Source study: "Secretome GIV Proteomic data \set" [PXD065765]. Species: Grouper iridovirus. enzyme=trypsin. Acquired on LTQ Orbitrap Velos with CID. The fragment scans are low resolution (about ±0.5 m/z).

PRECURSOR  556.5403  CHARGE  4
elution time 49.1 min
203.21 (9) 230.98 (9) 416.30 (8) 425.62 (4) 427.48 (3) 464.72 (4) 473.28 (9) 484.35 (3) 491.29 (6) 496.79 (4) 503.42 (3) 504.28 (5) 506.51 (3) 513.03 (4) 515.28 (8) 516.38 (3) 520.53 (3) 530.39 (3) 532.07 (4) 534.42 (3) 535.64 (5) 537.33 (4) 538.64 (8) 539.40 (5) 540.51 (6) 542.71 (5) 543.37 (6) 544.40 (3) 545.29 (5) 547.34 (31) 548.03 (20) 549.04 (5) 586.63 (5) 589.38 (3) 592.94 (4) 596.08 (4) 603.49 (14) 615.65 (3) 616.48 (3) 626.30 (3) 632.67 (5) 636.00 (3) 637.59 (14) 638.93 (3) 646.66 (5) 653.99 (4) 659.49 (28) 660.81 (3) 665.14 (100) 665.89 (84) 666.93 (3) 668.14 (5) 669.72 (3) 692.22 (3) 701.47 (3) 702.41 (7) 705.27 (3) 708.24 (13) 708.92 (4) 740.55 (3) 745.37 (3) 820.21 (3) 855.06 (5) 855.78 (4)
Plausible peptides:
  TEGESCKNTPEKGYLAVAVVK (99%)
Modified residues: none | Chemical formula: C96H159N25O33S | Mass error: +3.1 ppm | Share of listed intensity explained: 31% | Protein: Serotransferrin (TF, Q29443) | Protein positions: 436-456 | Observed mass: 2222.132 Da
Matched peaks:
  665.14 y19+++
  637.59 y12++
  603.49 b17+++ or y17+++
  708.24 y20+++
  203.21 a2
  230.98 b2
  416.30 y4
  504.28 b5